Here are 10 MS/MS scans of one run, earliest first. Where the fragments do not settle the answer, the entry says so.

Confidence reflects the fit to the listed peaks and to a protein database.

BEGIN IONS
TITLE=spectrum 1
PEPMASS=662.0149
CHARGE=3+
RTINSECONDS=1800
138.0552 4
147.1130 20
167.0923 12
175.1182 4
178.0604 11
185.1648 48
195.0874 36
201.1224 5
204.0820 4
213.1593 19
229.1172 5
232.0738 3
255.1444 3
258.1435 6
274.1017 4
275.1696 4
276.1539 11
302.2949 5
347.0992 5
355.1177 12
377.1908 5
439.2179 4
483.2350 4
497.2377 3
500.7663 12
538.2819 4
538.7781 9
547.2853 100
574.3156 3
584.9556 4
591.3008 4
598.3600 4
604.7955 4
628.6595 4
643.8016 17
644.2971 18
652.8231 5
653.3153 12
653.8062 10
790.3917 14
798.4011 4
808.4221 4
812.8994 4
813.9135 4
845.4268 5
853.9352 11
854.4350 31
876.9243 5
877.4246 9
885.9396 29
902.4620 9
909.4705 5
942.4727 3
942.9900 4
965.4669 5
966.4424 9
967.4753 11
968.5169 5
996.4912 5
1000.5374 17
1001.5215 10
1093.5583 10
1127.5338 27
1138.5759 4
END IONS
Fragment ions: 147.1130 y1+; 276.1539 y2+; 574.3156 y5+; 790.3917 y7+; 1000.5374 y9+; 500.7663 y9++; 885.9396 y15++; 942.4727 y16++; 213.1593 b2+; 854.4350 b15++; 258.1435 y2-H2O+; 812.8994 y14-NH3++; 853.9352 y15-CH4SO++; 876.9243 y15-H2O++; 877.4246 y15-NH3++; 845.4268 b15-H2O++; 185.1648 a2+
Sequence: VIEQM(ox)TKHPLTDQGIEK picked at isotope +1
Probability: 80%
Observed mass: 1983.023 Da (M+1 peak)

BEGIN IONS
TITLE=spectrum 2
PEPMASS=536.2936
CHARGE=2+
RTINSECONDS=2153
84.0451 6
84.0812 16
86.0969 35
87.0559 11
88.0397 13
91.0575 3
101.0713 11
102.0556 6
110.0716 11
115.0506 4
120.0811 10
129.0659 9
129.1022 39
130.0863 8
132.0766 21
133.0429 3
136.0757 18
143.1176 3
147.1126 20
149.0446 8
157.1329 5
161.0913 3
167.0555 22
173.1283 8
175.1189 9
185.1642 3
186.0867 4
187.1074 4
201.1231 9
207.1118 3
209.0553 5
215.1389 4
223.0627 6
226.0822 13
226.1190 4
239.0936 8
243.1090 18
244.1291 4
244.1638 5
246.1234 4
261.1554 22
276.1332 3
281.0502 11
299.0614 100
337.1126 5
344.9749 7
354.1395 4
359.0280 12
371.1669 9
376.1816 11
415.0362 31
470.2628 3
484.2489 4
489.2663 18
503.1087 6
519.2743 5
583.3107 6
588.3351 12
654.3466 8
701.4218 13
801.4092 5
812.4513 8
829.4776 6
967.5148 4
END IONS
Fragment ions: 147.1126 y1+; 261.1554 y2+; 376.1816 y3+; 489.2663 y4+; 588.3351 y5+; 701.4218 y6+; 829.4776 y7+; 243.1090 b2+; 371.1669 b3+; 484.2489 b4+; 129.1022 y1-H2O+; 130.0863 y1-NH3+; 244.1291 y2-NH3+; 812.4513 y7-NH3+; 470.2628 y8-H2O++; 226.0822 b2-NH3+; 354.1395 b3-NH3+; 87.0559 a1+; 84.0451 imm Q-NH3; 84.0812 imm K-NH3; 86.0969 imm L/I; 88.0397 imm D; 101.0713 imm Q
Sequence: NQQLVLDNK
Probability: 99%
PTMs: none | Mass error: +0.6 ppm | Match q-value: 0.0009 | Observed mass: 1070.573 Da | Termini: one end was not made by the enzyme

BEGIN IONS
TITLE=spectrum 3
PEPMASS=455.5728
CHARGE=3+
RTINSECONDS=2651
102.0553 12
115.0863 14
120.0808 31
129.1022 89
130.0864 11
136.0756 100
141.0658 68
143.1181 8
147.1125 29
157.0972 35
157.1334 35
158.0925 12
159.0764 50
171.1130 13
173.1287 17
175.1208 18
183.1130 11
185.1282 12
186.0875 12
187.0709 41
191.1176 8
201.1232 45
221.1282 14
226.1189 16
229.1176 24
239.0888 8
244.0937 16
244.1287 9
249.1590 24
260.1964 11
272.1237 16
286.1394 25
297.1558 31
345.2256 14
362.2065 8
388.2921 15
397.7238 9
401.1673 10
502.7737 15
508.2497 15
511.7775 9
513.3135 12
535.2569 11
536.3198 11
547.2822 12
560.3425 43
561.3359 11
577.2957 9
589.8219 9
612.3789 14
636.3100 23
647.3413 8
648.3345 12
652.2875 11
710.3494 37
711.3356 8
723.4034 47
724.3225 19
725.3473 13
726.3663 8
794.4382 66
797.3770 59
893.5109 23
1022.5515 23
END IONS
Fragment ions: 147.1125 y1+; 388.2921 y3+; 794.4382 y6+; 397.7238 y6++; 893.5109 y7+; 589.8219 y10++; 187.0709 b2+; 244.0937 b3+; 129.1022 y1-H2O+; 130.0864 y1-NH3+; 159.0764 a2+; 286.1394 int. GLD; 136.0756 imm Y
Sequence: DAGLDVYDQVK(me)K
Probability: 65%
Could also be: DAGLDVYD(me)QVKK 20%
Observed mass: 1363.697 Da

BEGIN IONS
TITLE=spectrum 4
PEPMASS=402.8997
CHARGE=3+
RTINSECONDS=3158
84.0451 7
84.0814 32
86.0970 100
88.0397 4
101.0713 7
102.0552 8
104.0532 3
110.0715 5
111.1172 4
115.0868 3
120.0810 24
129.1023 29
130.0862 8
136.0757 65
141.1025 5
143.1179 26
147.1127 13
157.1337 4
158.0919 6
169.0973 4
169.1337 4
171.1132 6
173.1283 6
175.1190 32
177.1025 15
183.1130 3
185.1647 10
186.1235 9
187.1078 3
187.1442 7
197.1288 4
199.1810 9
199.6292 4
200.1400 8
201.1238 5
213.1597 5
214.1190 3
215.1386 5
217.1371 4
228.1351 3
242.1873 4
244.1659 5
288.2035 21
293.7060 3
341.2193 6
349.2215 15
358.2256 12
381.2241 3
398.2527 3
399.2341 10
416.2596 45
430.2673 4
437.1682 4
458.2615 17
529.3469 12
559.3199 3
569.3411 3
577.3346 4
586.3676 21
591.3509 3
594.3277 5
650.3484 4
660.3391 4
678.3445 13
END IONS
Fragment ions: 175.1190 y1+; 288.2035 y2+; 416.2596 y3+; 529.3469 y4+; 586.3676 y5+; 242.1873 b2+; 458.2615 b4+; 678.3445 b6+; 158.0919 y1-NH3+; 398.2527 y3-H2O+; 399.2341 y3-NH3+; 569.3411 y5-NH3+; 660.3391 b6-H2O+; 430.2673 a4+; 650.3484 a6+; 143.1179 int. GL-CO; 169.0973 int. VS-H2O; 171.1132 int. GL; 187.1078 int. VS; 437.1682 int. SEYG; 84.0451 imm E-H2O; 86.0970 imm L/I; 101.0713 imm Q; 102.0552 imm E; 136.0757 imm Y
Sequence: K(me)VSEYGLQLR
Probability: 65%
Could also be: KVSE(me)YGLQLR 20%
Observed mass: 1205.677 Da

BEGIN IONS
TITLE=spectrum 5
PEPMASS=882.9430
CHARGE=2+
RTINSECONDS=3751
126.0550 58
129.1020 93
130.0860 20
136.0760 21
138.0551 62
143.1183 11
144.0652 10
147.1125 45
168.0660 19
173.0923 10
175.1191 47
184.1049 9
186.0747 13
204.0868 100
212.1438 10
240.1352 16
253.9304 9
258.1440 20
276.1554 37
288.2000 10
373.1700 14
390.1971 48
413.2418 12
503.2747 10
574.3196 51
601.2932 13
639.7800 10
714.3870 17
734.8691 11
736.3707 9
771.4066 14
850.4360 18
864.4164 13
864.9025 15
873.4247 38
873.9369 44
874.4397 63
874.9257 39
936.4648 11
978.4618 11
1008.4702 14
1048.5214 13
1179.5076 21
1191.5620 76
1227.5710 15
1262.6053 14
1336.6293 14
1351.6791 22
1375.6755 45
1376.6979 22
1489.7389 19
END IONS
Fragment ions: 147.1125 y1+; 276.1554 y2+; 390.1971 y3+; 574.3196 y5+; 850.4360 y7+; 601.2932 b5+; 1191.5620 b11+; 1262.6053 b12+; 1375.6755 b13+; 1489.7389 b14+; 129.1020 y1-H2O+; 130.0860 y1-NH3+; 258.1440 y2-H2O+; 373.1700 y3-NH3+; 736.3707 b14-H2O++; 873.9369 precursor-H2O++; 874.4397 precursor-H2O++ iso1
Sequence: VRESEVGTGFD(me)ALNEK
Probability: 10%
Could also be: VRESE(me)VGTGFDALNEK 10%; VRE(me)SEVGTGFDALNEK 10%; VR(me)ESEVGTGFDALNEK 5%
Observed mass: 1763.871 Da

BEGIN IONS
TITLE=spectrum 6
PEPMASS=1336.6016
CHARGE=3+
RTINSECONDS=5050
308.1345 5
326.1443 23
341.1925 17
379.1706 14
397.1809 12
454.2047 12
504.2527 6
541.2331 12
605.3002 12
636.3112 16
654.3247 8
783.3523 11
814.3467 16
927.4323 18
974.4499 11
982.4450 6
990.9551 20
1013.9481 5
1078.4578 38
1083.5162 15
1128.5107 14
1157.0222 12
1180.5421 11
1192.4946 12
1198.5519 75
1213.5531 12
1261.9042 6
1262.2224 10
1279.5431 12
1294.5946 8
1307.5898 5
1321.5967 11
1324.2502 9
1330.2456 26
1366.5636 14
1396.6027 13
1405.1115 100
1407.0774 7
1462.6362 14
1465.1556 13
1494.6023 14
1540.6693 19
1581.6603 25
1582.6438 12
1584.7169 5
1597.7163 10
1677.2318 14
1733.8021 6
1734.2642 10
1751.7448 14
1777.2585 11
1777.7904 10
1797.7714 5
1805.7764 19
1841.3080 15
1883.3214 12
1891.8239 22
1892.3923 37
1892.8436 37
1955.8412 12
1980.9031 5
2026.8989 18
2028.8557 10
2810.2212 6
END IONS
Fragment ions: 341.1925 y3+; 504.2527 y4+; 605.3002 y5+; 1078.4578 y9+; 1192.4946 y10+; 1279.5431 y11+; 1366.5636 y12+; 1494.6023 y14+; 1581.6603 y15+; 1751.7448 y17+; 1955.8412 y19+; 2026.8989 y20+; 1013.9481 y20++; 1405.1115 y26++; 1462.6362 y27++; 1540.6693 y29++; 1677.2318 y31++; 1733.8021 y32++; 1805.7764 y34++; 1841.3080 y35++; 1891.8239 y36++; 326.1443 b3+; 397.1809 b4+; 454.2047 b5+; 541.2331 b6+; 654.3247 b7+; 814.3467 b8+; 927.4323 b9+; 1083.5162 b11+; 1198.5519 b12+; 1980.9031 b18+; 990.9551 b18++; 1128.5107 b21++; 1157.0222 b22++; 1213.5531 b23++; 1465.1556 b29++; 1396.6027 y26-NH3++; 1883.3214 y36-NH3++; 308.1345 b3-H2O+; 379.1706 b4-H2O+; 636.3112 b7-H2O+; 1180.5421 b12-H2O+; 982.4450 b18-NH3++; 1584.7169 b31-H2O++; 1330.2456 precursor-H2O+++; 783.3523 int. PNRNWD
Sequence: SHTAGSLC(cam)IGVDPNRNWDAGFGLSGASSNPC(cam)SETYHGK picked at isotope +1
Probability: 99%
PTMs: carbamidomethylation on C8 and carbamidomethylation on C31 | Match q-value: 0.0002 | Protein match: Carboxypeptidase A1 (CPA1, P15085) | Species: Homo sapiens | Observed mass: 4006.783 Da (M+1 peak)

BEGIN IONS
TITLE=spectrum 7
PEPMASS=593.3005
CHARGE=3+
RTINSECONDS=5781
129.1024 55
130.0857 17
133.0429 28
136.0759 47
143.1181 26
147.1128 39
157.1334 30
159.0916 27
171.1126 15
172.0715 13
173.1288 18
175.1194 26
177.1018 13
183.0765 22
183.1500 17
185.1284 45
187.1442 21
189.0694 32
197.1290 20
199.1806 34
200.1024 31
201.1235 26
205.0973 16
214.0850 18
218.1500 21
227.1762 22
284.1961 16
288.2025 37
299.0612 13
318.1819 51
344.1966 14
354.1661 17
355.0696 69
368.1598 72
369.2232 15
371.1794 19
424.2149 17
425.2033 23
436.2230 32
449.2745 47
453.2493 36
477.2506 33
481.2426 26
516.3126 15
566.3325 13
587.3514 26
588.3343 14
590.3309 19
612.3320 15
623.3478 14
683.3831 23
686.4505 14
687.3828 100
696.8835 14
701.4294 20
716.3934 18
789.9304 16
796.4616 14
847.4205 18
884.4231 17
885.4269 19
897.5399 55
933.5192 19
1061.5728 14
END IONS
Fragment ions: 147.1128 y1+; 218.1500 y2+; 477.2506 y4+; 590.3309 y5+; 687.3828 y6+; 344.1966 y6++; 847.4205 y7+; 424.2149 y7++; 481.2426 y8++; 612.3320 b6+; 129.1024 y1-H2O+; 130.0857 y1-NH3+; 201.1235 y2-NH3+; 354.1661 b3-NH3+; 425.2033 b4-NH3+; 318.1819 int. LGF; 133.0429 imm C(cam)
Sequence: QLEALGFGNC(cam)PIC(cam)VAK picked at isotope +1
Probability: 98%
PTMs: carbamidomethylation on C10 and carbamidomethylation on C13 | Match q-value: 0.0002 | Observed mass: 1776.880 Da (M+1 peak)

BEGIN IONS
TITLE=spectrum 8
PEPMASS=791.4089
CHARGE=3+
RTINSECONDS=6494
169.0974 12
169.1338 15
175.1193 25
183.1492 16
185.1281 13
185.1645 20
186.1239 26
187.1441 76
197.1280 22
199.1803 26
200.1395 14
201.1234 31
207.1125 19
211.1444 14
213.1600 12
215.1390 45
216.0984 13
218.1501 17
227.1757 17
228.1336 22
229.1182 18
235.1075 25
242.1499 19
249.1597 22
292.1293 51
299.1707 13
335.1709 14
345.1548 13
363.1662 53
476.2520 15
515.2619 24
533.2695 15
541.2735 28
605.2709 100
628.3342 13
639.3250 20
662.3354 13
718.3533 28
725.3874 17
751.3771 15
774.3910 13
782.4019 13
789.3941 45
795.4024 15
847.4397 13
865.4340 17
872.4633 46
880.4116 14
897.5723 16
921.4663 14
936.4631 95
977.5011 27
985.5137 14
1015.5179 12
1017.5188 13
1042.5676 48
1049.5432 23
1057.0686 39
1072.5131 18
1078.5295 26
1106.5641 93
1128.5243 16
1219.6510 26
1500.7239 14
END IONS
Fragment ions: 218.1501 y2+; 1500.7239 y13+; 921.4663 y16++; 1078.5295 y19++; 215.1390 b2+; 200.1395 y2-H2O+; 201.1234 y2-NH3+; 872.4633 y8-H2O+; 197.1280 b2-H2O+; 187.1441 a2+
Sequence: TLAENLDIGFYDKELIDMAAK picked at isotope +2
Probability: 40%
Observed mass: 2371.205 Da (M+2 peak)

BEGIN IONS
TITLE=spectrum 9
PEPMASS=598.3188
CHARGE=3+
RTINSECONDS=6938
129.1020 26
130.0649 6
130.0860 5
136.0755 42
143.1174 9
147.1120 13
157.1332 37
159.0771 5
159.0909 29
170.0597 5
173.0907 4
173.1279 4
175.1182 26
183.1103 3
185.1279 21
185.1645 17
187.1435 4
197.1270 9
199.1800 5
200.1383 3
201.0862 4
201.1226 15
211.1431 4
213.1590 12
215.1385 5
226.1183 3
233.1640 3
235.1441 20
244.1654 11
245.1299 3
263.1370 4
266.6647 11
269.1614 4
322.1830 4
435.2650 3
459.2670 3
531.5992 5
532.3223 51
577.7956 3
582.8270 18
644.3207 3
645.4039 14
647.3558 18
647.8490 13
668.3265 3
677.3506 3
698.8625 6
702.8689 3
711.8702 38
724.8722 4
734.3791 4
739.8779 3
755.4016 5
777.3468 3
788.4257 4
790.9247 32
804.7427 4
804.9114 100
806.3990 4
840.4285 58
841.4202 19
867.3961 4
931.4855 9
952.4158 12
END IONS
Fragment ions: 175.1182 y1+; 435.2650 y3+; 532.3223 y4+; 266.6647 y4++; 645.4039 y5+; 647.3558 y11++; 711.8702 y12++; 804.9114 y13++; 840.4285 y14++; 185.1279 b2+; 952.4158 b8+; 702.8689 y12-H2O++; 157.1332 a2+; 185.1645 int. VL-CO; 197.1270 int. PV; 211.1431 int. LP; 213.1590 int. VL; 245.1299 int. PF; 159.0909 imm W
Sequence: LAWEEPFGPVLPFIR plus a sodium ion in place of a proton (+21.982 Da), site not determined
Probability: 90%
Observed mass: 1791.935 Da

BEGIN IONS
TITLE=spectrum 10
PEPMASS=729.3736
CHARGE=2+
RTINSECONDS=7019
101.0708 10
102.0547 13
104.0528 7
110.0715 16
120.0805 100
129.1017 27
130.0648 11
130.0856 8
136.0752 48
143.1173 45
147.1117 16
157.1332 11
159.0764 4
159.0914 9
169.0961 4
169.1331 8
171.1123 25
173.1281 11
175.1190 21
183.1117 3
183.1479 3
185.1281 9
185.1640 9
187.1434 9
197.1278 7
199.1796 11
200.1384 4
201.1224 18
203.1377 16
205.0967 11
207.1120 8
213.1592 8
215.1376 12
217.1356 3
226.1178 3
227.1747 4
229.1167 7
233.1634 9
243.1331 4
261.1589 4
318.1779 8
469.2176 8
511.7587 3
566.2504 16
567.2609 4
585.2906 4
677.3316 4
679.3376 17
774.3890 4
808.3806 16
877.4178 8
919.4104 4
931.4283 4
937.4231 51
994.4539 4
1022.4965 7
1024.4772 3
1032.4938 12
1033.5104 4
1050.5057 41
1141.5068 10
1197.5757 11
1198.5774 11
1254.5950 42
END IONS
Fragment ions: 203.1377 y2+; 229.1167 b2+; 566.2504 b5+; 679.3376 b6+; 808.3806 b7+; 937.4231 b8+; 469.2176 b8++; 1050.5057 b9+; 1197.5757 b10+; 1254.5950 b11+; 185.1281 y2-H2O+; 919.4104 b8-H2O+; 1032.4938 b9-H2O+; 201.1224 a2+; 143.1173 int. GI-CO; 171.1123 int. GI; 205.0967 int. FG; 215.1376 int. LE-CO; 233.1634 int. LF-CO; 243.1331 int. LE; 261.1589 int. LF; 318.1779 int. LFG; 102.0547 imm E; 110.0715 imm H; 120.0805 imm F; 1198.5774 b10+ iso1
Sequence: LDEHALEELFGIA picked at isotope +1
Probability: 99%
PTMs: none | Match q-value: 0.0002 | Observed mass: 1456.733 Da (M+1 peak)

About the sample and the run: The digestion used trypsin.